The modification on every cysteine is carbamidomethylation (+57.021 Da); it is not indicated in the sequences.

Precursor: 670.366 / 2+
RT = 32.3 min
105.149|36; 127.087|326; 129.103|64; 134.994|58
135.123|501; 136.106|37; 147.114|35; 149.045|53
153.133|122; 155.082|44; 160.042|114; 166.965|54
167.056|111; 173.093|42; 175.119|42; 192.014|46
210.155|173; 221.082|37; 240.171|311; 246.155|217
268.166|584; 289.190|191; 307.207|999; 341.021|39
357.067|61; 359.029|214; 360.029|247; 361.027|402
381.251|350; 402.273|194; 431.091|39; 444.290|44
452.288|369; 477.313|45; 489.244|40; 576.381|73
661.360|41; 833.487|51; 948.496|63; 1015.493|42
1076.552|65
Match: EK[+6.0201]QDEQVGLPGK[+6.0201] (prob. 99%)
Modified residues: a heavy SILAC label on K2 and a heavy SILAC label on K12
Molecular formula: C44[13C]12H94N16O21
Monoisotopic mass: 1338.7182 Da
Bonds covered: 6 of 11
Protein: DNA topoisomerase 2-alpha (Top2a, Q01320)
Protein positions: 1182-1193
Precursor neutral mass: 1338.717 Da
Order taken from the database: E1-D4, E5-Q6, G8-L9
Labelled peaks:
mz,ion
135.123,y1-H2O
136.106,y1-NH3
153.133,y1
210.155,y2
246.155,b2-H2O
268.166,internal-GLP
307.207,y3
477.313,y5
489.244,b4-H2O
576.381,y6
661.360,p-H2O 2+
833.487,y8

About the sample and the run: The sample under study is from Mus musculus. Conditions of this sample: material: embryonic stem cells; silac mix: Tet1 FLAG IP (light) vs empty vector IP (heavy). Proteolytic enzyme: trypsin. Which instrument and fragmentation? LTQ Orbitrap Velos and HCD.